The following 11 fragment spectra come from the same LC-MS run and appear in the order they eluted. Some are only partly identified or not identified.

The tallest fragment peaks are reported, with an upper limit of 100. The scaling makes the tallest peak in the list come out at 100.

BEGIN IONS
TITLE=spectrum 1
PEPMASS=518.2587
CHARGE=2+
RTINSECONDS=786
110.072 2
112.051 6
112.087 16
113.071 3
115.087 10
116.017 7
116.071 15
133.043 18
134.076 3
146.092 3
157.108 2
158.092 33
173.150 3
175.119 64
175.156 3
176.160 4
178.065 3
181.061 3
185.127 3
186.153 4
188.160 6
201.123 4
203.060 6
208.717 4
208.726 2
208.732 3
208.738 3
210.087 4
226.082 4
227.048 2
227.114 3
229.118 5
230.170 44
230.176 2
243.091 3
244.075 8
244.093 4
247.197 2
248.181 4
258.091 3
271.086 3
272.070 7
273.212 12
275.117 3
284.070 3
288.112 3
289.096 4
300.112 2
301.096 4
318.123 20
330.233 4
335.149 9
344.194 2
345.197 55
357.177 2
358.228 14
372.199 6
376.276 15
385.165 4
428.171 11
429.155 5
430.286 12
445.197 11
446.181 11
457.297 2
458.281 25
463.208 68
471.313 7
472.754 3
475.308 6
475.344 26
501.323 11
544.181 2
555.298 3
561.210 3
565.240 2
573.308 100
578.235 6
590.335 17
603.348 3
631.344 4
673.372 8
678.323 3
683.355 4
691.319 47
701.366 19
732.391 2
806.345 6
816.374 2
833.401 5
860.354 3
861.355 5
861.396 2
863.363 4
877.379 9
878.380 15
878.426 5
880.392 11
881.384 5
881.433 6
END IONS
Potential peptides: none found

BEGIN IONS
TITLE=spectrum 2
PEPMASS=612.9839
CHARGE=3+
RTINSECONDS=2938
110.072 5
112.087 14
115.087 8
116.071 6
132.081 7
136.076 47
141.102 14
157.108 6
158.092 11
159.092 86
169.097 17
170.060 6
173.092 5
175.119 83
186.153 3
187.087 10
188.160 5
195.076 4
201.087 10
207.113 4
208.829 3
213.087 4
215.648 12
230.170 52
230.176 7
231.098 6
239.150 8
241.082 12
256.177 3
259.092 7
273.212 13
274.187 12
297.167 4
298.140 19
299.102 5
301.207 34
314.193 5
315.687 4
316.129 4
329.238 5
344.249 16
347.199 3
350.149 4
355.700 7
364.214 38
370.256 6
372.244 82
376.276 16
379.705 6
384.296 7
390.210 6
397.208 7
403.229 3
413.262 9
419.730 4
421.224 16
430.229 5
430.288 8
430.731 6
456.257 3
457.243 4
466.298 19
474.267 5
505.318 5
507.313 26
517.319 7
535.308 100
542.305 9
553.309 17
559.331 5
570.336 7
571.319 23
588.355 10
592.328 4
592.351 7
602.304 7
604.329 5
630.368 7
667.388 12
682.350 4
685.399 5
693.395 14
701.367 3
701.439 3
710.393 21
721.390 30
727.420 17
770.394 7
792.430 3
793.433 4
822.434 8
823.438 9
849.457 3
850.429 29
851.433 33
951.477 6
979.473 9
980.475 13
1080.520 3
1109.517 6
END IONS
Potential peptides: none found

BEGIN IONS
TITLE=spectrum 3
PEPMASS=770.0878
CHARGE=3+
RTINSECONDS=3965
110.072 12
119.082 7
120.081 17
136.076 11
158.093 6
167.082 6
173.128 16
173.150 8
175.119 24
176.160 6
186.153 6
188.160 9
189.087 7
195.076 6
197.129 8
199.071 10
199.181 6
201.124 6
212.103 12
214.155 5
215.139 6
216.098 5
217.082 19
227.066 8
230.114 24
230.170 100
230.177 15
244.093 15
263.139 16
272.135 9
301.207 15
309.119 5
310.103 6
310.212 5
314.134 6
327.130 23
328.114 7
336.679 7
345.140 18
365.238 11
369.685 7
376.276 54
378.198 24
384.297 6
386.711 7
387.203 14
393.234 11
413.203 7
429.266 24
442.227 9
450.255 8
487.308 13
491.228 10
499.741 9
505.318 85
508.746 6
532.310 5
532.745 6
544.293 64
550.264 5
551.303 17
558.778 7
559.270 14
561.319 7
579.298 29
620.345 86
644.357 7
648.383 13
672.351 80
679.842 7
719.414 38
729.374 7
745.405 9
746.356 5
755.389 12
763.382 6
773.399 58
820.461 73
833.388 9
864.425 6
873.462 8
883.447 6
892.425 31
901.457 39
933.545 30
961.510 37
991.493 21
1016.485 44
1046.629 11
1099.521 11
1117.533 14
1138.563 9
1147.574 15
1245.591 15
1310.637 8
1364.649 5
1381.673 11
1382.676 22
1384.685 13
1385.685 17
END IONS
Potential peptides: unidentified
Several fragments fit a peptide of similar m/z: [+229.1629]-YGEPSEVFINR, 2+, precursor 770.41. Ions: 175.119 (y1), 450.255 (b2), 579.298 (b3), 648.383 (y5), 763.382 (b5), 892.425 (b6), 961.510 (y8), 991.493 (b7), 1138.563 (b8), 1147.574 (y10)

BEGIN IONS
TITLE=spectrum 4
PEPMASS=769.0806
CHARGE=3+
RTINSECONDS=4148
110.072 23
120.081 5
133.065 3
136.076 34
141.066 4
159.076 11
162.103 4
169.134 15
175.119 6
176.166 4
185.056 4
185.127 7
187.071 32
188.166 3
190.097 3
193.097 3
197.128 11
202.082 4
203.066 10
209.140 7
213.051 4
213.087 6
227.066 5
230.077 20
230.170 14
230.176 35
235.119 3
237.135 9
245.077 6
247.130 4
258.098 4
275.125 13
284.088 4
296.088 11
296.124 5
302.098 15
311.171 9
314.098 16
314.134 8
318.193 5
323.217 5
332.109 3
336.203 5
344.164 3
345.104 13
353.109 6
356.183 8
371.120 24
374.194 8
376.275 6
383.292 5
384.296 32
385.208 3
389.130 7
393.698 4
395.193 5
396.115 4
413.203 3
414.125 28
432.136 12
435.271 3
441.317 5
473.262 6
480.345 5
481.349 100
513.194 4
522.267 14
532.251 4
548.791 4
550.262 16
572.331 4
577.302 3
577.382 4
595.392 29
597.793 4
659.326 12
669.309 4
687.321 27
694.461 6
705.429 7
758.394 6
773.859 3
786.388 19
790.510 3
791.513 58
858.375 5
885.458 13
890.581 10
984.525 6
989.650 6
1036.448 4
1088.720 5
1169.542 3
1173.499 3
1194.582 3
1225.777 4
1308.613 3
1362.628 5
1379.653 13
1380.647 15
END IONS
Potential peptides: unidentified

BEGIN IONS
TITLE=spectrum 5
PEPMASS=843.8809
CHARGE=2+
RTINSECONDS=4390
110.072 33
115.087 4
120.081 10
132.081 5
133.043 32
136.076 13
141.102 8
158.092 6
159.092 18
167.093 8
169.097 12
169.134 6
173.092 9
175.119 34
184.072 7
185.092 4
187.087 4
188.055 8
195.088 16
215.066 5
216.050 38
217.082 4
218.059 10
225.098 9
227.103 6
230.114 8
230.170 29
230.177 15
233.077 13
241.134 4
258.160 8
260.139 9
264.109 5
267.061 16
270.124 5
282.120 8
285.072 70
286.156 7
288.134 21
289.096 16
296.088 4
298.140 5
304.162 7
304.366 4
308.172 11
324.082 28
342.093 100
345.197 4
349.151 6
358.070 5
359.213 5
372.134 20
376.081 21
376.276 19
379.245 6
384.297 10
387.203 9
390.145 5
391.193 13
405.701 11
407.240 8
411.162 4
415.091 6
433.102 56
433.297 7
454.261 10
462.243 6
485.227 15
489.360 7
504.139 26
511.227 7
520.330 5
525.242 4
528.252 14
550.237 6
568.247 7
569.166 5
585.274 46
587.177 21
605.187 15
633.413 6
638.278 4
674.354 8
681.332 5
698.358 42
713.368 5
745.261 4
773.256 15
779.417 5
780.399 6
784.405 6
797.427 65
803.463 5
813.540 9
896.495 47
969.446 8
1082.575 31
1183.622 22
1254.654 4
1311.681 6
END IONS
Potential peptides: unassigned

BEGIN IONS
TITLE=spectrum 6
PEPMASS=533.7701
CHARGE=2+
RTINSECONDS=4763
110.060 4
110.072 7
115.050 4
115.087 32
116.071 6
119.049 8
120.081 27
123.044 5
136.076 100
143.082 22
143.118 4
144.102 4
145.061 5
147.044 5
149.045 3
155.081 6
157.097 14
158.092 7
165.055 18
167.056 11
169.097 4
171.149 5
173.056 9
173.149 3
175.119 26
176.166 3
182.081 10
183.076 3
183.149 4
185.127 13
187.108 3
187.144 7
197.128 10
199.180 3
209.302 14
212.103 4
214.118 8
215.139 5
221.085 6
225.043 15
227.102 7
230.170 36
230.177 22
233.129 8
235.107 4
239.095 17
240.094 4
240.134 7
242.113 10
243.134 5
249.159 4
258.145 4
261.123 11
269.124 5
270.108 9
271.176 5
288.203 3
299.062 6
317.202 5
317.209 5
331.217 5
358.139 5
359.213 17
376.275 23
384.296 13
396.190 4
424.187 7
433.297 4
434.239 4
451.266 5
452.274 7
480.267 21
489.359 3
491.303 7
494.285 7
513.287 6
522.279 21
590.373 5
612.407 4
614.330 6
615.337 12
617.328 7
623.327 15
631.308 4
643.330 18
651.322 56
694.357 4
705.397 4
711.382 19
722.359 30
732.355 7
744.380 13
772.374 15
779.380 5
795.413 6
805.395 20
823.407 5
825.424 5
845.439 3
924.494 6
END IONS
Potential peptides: unknown

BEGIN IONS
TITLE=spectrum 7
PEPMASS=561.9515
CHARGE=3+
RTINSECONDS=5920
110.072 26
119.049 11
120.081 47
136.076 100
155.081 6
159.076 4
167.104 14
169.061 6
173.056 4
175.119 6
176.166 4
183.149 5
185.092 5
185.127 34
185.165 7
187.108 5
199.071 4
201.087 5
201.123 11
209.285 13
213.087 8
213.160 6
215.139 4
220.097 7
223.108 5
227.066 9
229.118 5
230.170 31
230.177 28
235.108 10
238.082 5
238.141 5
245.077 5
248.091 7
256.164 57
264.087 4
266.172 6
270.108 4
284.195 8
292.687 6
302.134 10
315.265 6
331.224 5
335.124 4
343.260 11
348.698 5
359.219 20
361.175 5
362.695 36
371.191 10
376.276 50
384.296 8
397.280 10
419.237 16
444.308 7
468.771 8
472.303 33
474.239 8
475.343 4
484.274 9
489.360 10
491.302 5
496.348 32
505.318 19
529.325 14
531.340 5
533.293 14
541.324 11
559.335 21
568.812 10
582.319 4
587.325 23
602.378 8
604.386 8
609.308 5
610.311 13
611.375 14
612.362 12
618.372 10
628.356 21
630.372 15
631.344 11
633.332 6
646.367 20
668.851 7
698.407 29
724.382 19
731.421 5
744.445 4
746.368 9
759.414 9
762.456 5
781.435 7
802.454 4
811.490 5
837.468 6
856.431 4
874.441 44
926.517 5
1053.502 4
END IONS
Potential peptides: unknown

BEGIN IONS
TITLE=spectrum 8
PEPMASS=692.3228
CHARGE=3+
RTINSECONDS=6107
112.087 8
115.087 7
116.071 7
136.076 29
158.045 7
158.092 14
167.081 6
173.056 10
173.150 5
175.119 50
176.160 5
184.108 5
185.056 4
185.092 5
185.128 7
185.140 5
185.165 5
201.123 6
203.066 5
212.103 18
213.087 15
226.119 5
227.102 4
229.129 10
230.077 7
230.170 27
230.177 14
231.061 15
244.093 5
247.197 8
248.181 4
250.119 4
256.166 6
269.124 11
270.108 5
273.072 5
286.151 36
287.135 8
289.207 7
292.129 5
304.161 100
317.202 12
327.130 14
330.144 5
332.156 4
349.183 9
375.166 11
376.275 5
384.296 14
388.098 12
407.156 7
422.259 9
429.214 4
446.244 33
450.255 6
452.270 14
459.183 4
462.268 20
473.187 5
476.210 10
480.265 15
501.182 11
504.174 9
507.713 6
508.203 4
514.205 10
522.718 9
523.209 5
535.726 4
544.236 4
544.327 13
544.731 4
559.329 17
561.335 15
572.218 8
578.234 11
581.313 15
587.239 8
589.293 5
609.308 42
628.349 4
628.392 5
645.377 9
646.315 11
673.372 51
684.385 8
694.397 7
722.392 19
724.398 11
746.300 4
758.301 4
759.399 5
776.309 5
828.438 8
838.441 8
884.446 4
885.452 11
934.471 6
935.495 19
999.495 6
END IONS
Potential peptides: unknown

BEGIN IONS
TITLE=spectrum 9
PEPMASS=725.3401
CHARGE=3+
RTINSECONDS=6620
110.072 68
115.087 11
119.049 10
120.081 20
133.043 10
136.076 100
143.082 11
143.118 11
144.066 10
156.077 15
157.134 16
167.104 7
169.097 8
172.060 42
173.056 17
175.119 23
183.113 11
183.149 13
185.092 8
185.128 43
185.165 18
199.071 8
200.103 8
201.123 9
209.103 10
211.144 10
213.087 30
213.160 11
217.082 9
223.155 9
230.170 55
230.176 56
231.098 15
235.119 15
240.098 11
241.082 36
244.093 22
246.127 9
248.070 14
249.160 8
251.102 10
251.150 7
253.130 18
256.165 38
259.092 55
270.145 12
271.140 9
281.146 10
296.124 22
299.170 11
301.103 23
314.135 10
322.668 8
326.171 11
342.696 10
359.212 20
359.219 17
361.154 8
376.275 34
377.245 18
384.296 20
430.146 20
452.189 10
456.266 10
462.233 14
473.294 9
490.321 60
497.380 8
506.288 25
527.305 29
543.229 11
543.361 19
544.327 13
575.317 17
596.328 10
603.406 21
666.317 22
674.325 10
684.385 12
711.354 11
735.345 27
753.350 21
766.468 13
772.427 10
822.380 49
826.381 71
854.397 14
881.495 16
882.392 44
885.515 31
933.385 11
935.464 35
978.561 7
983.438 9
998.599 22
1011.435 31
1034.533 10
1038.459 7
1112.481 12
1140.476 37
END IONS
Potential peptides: unidentified

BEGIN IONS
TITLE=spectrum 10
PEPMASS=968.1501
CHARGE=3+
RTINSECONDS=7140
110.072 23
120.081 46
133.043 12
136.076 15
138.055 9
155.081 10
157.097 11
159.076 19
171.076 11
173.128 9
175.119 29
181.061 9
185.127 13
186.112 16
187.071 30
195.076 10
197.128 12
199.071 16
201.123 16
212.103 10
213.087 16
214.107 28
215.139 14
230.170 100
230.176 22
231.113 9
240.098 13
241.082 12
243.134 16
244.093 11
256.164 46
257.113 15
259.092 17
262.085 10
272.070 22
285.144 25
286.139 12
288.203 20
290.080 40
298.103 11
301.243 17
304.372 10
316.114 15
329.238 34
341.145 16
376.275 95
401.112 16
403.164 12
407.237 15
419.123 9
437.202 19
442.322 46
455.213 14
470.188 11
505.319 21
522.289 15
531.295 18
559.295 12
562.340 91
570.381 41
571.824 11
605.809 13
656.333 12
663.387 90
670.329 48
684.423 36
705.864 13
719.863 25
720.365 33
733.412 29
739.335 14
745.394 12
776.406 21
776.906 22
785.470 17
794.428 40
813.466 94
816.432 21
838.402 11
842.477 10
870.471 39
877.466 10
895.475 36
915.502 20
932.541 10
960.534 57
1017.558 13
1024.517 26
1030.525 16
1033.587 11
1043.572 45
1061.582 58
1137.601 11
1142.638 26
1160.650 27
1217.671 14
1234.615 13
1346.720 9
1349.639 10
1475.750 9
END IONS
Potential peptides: none found
Several fragments fit a peptide of similar m/z: [+229.1629]-VIQNEFTVGEEC[+57.0215]ELETMTGEK[+229.1629], 3+, precursor 967.82. Ions: 376.275 (y1), 442.322 (b2), 505.319 (y2), 562.340 (y3), 570.381 (b3), 663.387 (y4), 684.423 (b4), 794.428 (y5), 813.466 (b5), 895.475 (y6), 960.534 (b6), 1024.517 (y7), 1061.582 (b7), 1137.601 (y8), 1160.650 (b8), 1217.671 (b9), 1346.720 (b10), 1475.750 (b11)

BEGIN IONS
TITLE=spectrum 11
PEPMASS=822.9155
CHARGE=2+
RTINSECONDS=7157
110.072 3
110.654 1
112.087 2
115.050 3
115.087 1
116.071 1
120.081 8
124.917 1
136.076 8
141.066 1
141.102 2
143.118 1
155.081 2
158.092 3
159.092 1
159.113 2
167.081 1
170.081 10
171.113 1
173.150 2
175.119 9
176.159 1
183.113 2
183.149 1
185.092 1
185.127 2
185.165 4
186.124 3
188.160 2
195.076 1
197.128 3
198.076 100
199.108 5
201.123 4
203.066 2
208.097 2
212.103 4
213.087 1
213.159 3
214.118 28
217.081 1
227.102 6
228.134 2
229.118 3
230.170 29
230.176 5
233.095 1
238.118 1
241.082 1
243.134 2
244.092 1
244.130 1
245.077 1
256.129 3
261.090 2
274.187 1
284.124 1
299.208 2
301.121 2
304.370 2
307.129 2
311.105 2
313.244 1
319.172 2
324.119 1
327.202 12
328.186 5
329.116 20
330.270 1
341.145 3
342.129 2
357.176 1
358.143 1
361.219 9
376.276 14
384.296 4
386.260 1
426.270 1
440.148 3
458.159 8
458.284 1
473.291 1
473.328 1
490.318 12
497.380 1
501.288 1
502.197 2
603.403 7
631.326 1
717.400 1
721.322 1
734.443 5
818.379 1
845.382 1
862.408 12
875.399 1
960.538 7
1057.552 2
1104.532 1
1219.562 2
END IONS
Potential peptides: not identified

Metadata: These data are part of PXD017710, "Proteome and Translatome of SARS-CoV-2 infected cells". Species of origin: Homo sapiens. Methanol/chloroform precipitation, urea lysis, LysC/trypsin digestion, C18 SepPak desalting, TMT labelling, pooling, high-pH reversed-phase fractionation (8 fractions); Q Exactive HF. Digested with trypsin. Spectra were acquired by HCD fragmentation; the instrument was Q Exactive HF.